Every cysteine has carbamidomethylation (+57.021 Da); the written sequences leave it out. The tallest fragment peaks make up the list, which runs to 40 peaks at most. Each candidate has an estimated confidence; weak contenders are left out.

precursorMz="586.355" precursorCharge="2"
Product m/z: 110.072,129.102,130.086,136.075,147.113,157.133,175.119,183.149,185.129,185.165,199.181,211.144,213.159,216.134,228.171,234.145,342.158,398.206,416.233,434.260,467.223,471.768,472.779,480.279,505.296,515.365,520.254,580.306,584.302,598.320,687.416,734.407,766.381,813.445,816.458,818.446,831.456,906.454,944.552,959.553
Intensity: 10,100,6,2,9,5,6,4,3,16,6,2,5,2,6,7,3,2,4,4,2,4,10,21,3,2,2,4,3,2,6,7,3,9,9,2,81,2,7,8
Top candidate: LVKPGTAASLSK - 0.99
PTMs: none
Theoretical neutral mass: 1170.6972 Da
Intensity explained: 75%
From protein: Cytospin-A (SPECC1L, Q69YQ0)
Taxon: Homo sapiens
Peak identities:
| m/z | ion |
|---|---|
| 129.102 | y1-H2O |
| 130.086 | y1-NH3 |
| 147.113 | y1 |
| 185.165 | a2 |
| 213.159 | b2 |
| 216.134 | y2-H2O |
| 228.171 | VK internal |
| 234.145 | y2 |
| 398.206 | PGTAA internal |
| 416.233 | y9^2+ |
| 434.260 | y4 |
| 471.768 | y10-NH3^2+ |
| 480.279 | y10^2+ |
| 505.296 | y5 |
| 734.407 | y8 |
| 813.445 | y9-H2O |
| 831.456 | y9 |
| 959.553 | y10 |

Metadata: Source organism: Homo sapiens. Experimental condition: material: cell line; strain: PEO1. The peptides result from digestion with trypsin. Method used for fragmentation: HCD.